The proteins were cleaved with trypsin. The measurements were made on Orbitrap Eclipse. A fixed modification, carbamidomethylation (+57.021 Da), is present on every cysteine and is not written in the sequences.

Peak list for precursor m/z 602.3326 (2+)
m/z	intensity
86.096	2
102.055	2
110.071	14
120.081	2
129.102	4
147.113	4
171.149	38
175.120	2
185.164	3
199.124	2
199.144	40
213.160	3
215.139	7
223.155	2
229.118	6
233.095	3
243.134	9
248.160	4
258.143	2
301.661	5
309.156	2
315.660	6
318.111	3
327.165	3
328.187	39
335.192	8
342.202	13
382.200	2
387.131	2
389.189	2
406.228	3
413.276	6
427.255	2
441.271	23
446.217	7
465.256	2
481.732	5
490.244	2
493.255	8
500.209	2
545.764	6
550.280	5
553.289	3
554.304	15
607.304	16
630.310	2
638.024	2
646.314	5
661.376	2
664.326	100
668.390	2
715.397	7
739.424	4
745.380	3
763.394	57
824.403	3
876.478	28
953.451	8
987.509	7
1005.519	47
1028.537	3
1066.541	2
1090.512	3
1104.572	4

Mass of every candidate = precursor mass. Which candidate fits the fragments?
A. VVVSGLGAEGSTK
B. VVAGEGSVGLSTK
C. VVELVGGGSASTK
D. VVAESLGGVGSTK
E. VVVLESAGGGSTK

Best fit: C
Tally of matched b and y ions: 6 for A, 6 for B, 14 for C, 6 for D and 7 for E.

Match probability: 99%
Identified fragments:
664.326  y8
763.394  y9
1005.519  y11
199.144  b2
328.187  b3
171.149  a2
876.478  y10
441.271  b4
607.304  y7
342.202  internal-VEL
243.134  internal-EL
335.192  y3
987.509  y11-H2O
215.139  internal-EL-CO
413.276  a4
229.118  internal-VE
550.280  y6
646.314  y8-H2O
129.102  y1-H2O
147.113  y1
248.160  y2
745.380  y9-H2O
185.164  internal-LV-CO
213.160  internal-LV
406.228  y4
382.200  y9²⁺
86.096  immonium L/I
102.055  immonium E